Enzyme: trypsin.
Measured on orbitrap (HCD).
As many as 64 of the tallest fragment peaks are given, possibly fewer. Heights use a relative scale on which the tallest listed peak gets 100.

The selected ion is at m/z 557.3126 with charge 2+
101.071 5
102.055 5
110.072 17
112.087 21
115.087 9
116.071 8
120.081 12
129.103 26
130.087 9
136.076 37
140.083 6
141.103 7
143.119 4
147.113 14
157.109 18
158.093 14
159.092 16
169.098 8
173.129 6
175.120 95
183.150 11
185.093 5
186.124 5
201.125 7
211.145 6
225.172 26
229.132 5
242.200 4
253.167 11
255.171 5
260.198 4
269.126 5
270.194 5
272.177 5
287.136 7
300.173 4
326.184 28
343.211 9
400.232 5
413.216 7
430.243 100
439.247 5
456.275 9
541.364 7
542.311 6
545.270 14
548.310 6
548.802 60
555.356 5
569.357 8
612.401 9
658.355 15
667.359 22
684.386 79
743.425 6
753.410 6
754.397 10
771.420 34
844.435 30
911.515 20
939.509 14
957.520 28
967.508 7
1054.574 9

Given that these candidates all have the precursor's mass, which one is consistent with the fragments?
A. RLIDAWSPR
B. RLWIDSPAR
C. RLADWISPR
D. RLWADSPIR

The answer is RLWIDSPAR, option B.

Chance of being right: 0.99
Annotation:
  430.243 y4
  175.120 y1
  684.386 b5
  548.802 p-17(2+)
  771.420 b6
  844.435 y7
  326.184 y3-17
  957.520 y8
  667.359 b5-17
  112.087 imm(R-17)
  911.515 a8
  157.109 y1-18
  159.092 imm(W)
  658.355 y6
  158.093 y1-17
  545.270 y5
  939.509 b8
  253.167 b2-17
  754.397 b6-17
  343.211 y3
  456.275 b3
  569.357 b4
  169.098 int(PA)
  413.216 y4-17
  541.364 a4
  141.103 int(PA-28)
  753.410 b6-18
  548.310 p-18(2+)
  743.425 a6
  185.093 int(SP)
  272.177 int(LW-28)
  439.247 b3-17
  270.194 b2
  229.132 y2-17
  242.200 a2
  300.173 int(LW)